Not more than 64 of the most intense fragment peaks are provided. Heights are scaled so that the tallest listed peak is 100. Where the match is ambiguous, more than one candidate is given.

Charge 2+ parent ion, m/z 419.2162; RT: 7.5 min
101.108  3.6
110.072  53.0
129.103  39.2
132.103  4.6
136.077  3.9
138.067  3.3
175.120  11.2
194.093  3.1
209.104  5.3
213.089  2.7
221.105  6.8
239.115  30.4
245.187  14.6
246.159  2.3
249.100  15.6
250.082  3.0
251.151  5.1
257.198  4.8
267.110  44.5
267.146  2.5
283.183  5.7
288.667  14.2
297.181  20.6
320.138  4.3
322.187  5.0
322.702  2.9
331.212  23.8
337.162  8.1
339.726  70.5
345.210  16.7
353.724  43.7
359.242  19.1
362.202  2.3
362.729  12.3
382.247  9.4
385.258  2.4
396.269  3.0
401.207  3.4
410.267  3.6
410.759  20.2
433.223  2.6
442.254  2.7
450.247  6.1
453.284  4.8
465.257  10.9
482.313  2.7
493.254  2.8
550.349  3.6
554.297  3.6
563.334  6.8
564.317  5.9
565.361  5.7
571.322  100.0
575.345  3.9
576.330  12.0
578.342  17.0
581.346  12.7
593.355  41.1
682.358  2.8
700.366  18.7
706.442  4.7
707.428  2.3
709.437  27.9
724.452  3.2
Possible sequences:
  HEDPAIR (low)
Neutral mass: 836.418 Da
Peak annotations:
mz,ion
110.072,imm. H
175.120,y1+
239.115,a2+
249.100,b2-H2O+
267.110,b2+
359.242,y3+
554.297,y5-NH3+
571.322,y5+
682.358,y6-H2O+
700.366,y6+

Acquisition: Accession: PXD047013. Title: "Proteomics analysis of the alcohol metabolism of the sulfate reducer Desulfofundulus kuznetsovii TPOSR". Source organism: Desulfofundulus sp. TPOSR. Experimental condition: strain: TPOSR (DSM 110707); genome: GCF_011393055.1; material: cells; treatment: methanol (20 mM) as electron donor; time: mid-exponential phase. The proteins had been digested by trypsin. Fragmentation by HCD; spectra measured on Orbitrap Exploris 480.